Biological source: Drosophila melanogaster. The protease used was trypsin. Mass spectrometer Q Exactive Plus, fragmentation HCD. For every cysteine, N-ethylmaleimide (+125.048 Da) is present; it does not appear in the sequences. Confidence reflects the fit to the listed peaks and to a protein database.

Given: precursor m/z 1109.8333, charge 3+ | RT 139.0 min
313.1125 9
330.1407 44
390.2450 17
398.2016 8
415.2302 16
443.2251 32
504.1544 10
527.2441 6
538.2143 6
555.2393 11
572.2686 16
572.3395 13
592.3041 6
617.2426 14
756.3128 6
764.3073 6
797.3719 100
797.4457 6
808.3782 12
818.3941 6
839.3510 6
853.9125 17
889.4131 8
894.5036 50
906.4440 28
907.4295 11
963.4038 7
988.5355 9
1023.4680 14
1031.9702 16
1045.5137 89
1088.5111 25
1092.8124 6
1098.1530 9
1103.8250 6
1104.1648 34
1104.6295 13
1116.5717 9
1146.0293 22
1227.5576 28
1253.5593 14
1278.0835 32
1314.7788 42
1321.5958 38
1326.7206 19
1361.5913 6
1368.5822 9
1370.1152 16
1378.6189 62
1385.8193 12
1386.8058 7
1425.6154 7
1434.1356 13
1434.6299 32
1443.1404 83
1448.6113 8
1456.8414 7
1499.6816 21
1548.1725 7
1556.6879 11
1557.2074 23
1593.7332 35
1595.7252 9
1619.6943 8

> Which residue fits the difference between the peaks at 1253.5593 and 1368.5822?
The gap comes to 115.0229. The residue that fits is aspartate (D), residue mass 115.0269.

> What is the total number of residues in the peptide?
It contains 28 residues.

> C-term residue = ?
R, arginine.

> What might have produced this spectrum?
TNNLENSTYDLCQIPKDTESQSESDSKR (firm)

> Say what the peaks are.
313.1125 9 b3-17
330.1407 44 b3
390.2450 17 y3
398.2016 8 none
415.2302 16 a4
443.2251 32 b4
504.1544 10 none
527.2441 6 none
538.2143 6 none
555.2393 11 b5-17
572.2686 16 b5
572.3395 13 none
592.3041 6 y5
617.2426 14 none
756.3128 6 b7-17
764.3073 6 none
797.3719 100 y14^2
797.4457 6 none
808.3782 12 y7
818.3941 6 none
839.3510 6 none
853.9125 17 y15^2
889.4131 8 none
894.5036 50 none
906.4440 28 none
907.4295 11 none
963.4038 7 none
988.5355 9 none
1023.4680 14 y9
1031.9702 16 y17^2
1045.5137 89 none
1088.5111 25 none
1092.8124 6 none
1098.1530 9 none
1103.8250 6 prec-18^3
1104.1648 34 prec-17^3
1104.6295 13 none
1116.5717 9 none
1146.0293 22 y19^2
1227.5576 28 y20^2
1253.5593 14 y11
1278.0835 32 y21^2
1314.7788 42 none
1321.5958 38 y22^2
1326.7206 19 none
1361.5913 6 none
1368.5822 9 y12
1370.1152 16 y23-17^2
1378.6189 62 y23^2
1385.8193 12 none
1386.8058 7 none
1425.6154 7 none
1434.1356 13 y24-18^2
1434.6299 32 y24-17^2
1443.1404 83 y24^2
1448.6113 8 none
1456.8414 7 none
1499.6816 21 y25^2
1548.1725 7 none
1556.6879 11 none
1557.2074 23 none
1593.7332 35 y14
1595.7252 9 none
1619.6943 8 none
Likely co-fragmented peptide: GPPQQQQAAPLPLPPQPAGSIK [z=2] - y6 572.3395, y8 797.4457, y9 894.5036, b9 906.4440, b11 1116.5717, y13 1314.7788, b13 1326.7206, y14 1385.8193